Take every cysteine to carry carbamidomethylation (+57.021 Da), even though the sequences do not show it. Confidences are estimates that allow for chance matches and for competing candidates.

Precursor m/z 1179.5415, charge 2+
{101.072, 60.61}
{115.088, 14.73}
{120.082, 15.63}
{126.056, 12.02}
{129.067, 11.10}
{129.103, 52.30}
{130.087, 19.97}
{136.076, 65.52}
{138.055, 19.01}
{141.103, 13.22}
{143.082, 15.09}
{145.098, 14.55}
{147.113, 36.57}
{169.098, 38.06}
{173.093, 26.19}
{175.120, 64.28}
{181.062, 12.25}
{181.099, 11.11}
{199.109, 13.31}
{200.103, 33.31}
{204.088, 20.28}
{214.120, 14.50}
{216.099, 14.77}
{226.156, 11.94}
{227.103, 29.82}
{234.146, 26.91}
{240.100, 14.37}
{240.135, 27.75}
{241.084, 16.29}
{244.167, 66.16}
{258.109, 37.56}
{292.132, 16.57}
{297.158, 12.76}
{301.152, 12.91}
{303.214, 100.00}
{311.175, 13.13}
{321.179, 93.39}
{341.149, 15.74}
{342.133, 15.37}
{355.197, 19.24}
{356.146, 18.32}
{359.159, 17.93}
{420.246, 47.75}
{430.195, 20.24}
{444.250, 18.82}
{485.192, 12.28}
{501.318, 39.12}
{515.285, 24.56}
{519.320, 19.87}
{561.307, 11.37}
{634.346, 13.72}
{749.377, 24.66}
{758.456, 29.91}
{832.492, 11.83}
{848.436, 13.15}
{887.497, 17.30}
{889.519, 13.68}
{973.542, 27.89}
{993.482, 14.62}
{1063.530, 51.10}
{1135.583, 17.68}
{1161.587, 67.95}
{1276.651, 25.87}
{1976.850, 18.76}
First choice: TAQETSTMTMNVSQVDDVVSSK [0.99]
Modified residues: none
Mass error: -1.8 ppm
Backbone bonds with an ion: 13 of 21
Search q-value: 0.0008
Source protein: Protein ELYS (AHCTF1, Q8WYP5)
Protein positions: 1717-1738
Organism: Homo sapiens
Order not shown by the fragments: T1-A2, T5-M10, N11-V12, S13-Q14
Peak identities: y1 at 147.113, y2 at 234.146, y3 at 321.179, y4 at 420.246, y5 at 519.320, y6 at 634.346, y7 at 749.377, y8 at 848.436, y10 at 1063.530, y12 at 1276.651, b2 at 173.093, b3 at 301.152, b4 at 430.195, y1-18 at 129.103, y1-17 at 130.087, a2 at 145.098, internal-QET-18 at 341.149, internal-QET at 359.159, imm Q at 101.072

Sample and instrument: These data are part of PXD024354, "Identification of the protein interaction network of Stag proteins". Sample: Homo sapiens. Sample details: strain: HCT116 RAD21-mAID-mClover OsTIR1; material: chromatin-bound protein immunoprecipitate. Proteolysis: trypsin. Spectra were acquired on Q Exactive. These are deconvoluted peaks, so an ion of higher charge, the precursor included, can appear at its 1+ m/z.